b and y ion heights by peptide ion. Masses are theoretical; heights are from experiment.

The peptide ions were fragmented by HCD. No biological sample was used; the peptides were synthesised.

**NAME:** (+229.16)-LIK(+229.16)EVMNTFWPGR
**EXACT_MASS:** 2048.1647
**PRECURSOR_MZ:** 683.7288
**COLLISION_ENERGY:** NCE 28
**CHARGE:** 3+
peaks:
1008.472(31) y(8)
938.034(21) b(12)^2+
877.432(18) y(7)
860.997(55) b(10)^2+
853.966(28) y(12)^2+
797.424(23) y(11)^2+
767.957(71) b(9)^2+
763.389(11) y(6)
694.423(45) b(8)^2+
662.341(15) y(5)
643.899(43) b(7)^2+
586.878(77) b(6)^2+
521.357(100) b(5)^2+
515.273(25) y(4)
471.823(84) b(4)^2+
456.338(8) b(2)
407.302(24) b(3)^2+
343.254(26) b(1)
329.193(59) y(3)
175.119(43) y(1)

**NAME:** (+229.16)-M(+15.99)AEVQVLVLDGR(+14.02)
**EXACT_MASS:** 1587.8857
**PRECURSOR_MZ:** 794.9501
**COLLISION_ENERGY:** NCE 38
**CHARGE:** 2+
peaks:
1343.744(2) b(10)
1212.695(14) y(11)
1141.658(7) y(10)
1016.565(3) b(7)
1012.615(8) y(9)
913.547(7) y(8)
903.481(6) b(6)
804.412(7) b(5)
785.488(6) y(7)
686.420(6) y(6)
676.354(4) b(4)
577.285(6) b(3)
573.336(3) y(5)
474.267(3) y(4)
448.243(1) b(2)
377.206(5) b(1)
361.183(3) y(3)
246.156(100) y(2)
189.135(15) y(1)

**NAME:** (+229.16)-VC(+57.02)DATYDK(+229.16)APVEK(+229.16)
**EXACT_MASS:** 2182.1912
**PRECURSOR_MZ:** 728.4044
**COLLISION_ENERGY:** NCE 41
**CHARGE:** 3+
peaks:
1411.729(2) b(8)
1407.825(2) y(8)
1244.761(2) y(7)
1129.734(3) y(6)
1054.471(53) b(7)
939.444(8) b(6)
927.987(6) y(12)^2+
904.469(3) b(12)^2+
847.972(1) y(11)^2+
839.947(4) b(11)^2+
790.458(11) y(10)^2+
776.381(21) b(5)
772.477(29) y(5)
754.940(3) y(9)^2+
741.887(14) b(9)^2+
706.368(25) b(8)^2+
704.416(3) y(8)^2+
701.440(100) y(4)
675.333(22) b(4)
622.884(3) y(7)^2+
604.387(8) y(3)
604.296(78) b(3)
565.371(42) y(6)^2+
505.318(38) y(2)
489.269(14) b(2)
376.276(51) y(1)
329.239(38) b(1)

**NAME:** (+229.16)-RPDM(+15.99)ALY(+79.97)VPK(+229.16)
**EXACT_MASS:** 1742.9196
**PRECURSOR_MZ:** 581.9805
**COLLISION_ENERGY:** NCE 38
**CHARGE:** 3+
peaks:
999.548(3) y(6)
929.508(5) b(6)
928.511(5) y(5)
816.424(6) b(5)
815.427(7) y(4)
636.306(2) b(8)^2+
598.351(6) b(3)
586.772(11) b(7)^2+
572.397(10) y(3)
473.328(100) y(2)
465.257(9) b(6)^2+
408.715(6) b(5)^2+
408.217(1) y(4)^2+
386.271(7) b(1)
376.276(23) y(1)
373.197(7) b(4)^2+
299.679(53) b(3)^2+
237.168(12) y(2)^2+
193.639(2) b(1)^2+

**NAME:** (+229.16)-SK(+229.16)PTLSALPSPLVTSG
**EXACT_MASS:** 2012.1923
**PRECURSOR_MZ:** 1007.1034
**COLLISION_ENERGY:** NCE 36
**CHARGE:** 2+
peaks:
1440.883(7) b(10)
1256.798(36) b(8)
1143.714(27) b(7)
1072.677(11) b(6)
985.645(7) b(5)
875.548(1) b(13)^2+
872.561(3) b(4)
826.013(8) b(12)^2+
769.471(2) b(11)^2+
757.409(4) y(8)
720.945(32) b(10)^2+
677.429(6) b(9)^2+
674.460(20) b(2)
628.903(100) b(8)^2+
573.324(11) y(6)
363.187(2) y(4)
317.202(2) b(1)
163.071(3) y(2)

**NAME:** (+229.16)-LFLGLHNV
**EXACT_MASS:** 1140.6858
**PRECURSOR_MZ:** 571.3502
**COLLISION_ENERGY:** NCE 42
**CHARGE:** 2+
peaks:
773.512(36) b(5)
660.428(100) b(4)
603.407(22) b(3)
512.811(1) b(7)^2+
490.323(31) b(2)
455.789(4) b(6)^2+
369.188(7) y(3)
343.254(29) b(1)
232.129(4) y(2)
118.086(1) y(1)

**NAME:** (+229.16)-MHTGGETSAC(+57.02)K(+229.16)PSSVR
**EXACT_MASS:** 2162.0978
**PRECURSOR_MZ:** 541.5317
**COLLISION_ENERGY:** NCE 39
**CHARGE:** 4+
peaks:
842.403(11) b(6)
833.425(14) y(14)^2+
782.901(60) y(13)^2+
754.390(39) y(12)^2+
725.880(17) y(11)^2+
713.360(7) b(5)
661.358(75) y(10)^2+
610.835(100) y(9)^2+
599.317(8) b(3)
567.319(54) y(8)^2+
545.304(70) y(5)
531.800(36) y(7)^2+
498.270(89) b(2)
472.229(13) b(7)^2+
451.785(20) y(6)^2+
448.251(5) y(4)
421.705(43) b(6)^2+
361.211(87) b(1)
357.184(44) b(5)^2+
328.673(18) b(4)^2+
300.162(27) b(3)^2+
274.187(6) y(2)
273.156(6) y(5)^2+
249.638(42) b(2)^2+
175.119(37) y(1)

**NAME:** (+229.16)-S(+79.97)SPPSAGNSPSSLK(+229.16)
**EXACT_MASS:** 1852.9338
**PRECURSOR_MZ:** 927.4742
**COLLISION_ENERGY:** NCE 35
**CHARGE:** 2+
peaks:
1457.780(9) y(13)
1370.748(34) y(12)
1273.695(22) y(11)
1176.642(8) y(10)
1089.610(18) y(9)
1018.573(35) y(8)
1007.440(2) b(8)
961.552(11) y(7)
847.509(36) y(6)
836.375(2) b(6)
765.338(2) b(5)
760.477(93) y(5)
685.878(58) y(12)^2+
663.424(8) y(4)
637.351(7) y(11)^2+
581.253(4) b(3)
576.392(28) y(3)
489.360(29) y(2)
484.201(20) b(2)
397.169(64) b(1)
376.276(100) y(1)

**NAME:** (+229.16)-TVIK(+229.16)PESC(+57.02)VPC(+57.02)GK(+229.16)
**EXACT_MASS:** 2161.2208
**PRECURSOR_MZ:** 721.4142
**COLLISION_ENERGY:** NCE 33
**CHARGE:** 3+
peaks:
1472.855(4) b(9)
1373.786(2) b(8)
1262.607(22) y(9)
1036.512(9) y(7)
949.480(5) y(6)
916.512(9) y(12)^2+
900.628(8) b(4)
866.978(11) y(11)^2+
810.436(6) y(10)^2+
789.449(6) y(5)
736.931(46) b(9)^2+
690.381(100) y(4)
687.397(59) b(8)^2+
607.381(9) b(7)^2+
593.328(10) y(3)
563.865(21) b(6)^2+
543.370(12) b(3)
450.818(28) b(4)^2+
433.297(12) y(2)
430.286(10) b(2)
376.276(6) y(1)
345.694(15) y(4)^2+
331.218(10) b(1)

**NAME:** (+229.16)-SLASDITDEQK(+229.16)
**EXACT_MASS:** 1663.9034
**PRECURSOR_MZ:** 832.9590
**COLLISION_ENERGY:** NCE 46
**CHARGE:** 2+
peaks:
1161.584(1) b(9)
1032.541(9) b(8)
962.536(3) y(6)
917.514(2) b(7)
849.452(5) y(5)
816.466(6) b(6)
748.404(5) y(4)
703.382(85) b(5)
633.377(16) y(3)
588.355(14) b(4)
504.334(16) y(2)
501.323(32) b(3)
430.286(53) b(2)
376.276(30) y(1)
317.202(100) b(1)

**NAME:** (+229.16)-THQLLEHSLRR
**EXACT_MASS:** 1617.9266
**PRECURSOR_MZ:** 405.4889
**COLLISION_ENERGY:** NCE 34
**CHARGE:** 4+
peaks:
910.522(2) y(7)
822.503(1) b(5)
797.438(2) y(6)
709.419(3) b(4)
668.395(5) y(5)
596.335(10) b(3)
576.336(8) y(9)^2+
531.336(8) y(4)
512.307(29) y(8)^2+
482.279(2) b(10)^3+
476.277(3) b(6)^2+
468.277(59) b(2)
455.764(38) y(7)^2+
444.304(2) y(3)
430.245(1) y(10)^3+
399.222(20) y(6)^2+
355.213(6) b(4)^2+
334.701(36) y(5)^2+
331.220(55) y(2)
304.179(1) y(7)^3+
298.671(33) b(3)^2+
234.642(15) b(2)^2+
222.656(1) y(3)^2+
175.119(100) y(1)

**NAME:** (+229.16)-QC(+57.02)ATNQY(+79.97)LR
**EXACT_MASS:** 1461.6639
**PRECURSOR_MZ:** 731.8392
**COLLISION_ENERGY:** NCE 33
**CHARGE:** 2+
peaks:
1175.475(11) b(7)
1105.450(17) y(8)
945.419(12) y(7)
932.446(15) b(6)
874.382(9) y(6)
804.387(14) b(5)
773.334(8) y(5)
690.344(13) b(4)
589.297(15) b(3)
518.259(16) b(2)
358.229(34) b(1)
288.203(7) y(2)
175.119(100) y(1)

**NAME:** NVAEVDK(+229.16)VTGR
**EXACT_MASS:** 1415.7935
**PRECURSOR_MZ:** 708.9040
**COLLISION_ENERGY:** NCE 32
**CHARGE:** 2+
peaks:
1203.689(72) y(9)
1132.652(24) y(8)
1084.620(6) b(8)
1003.610(22) y(7)
985.552(8) b(7)
904.541(15) y(6)
789.514(14) y(5)
651.883(17) y(10)^2+
602.348(34) y(9)^2+
502.309(26) y(7)^2+
452.774(7) y(6)^2+
414.198(11) b(4)
395.261(100) y(5)^2+
333.188(7) y(3)
285.156(17) b(3)
214.119(32) b(2)
175.119(39) y(1)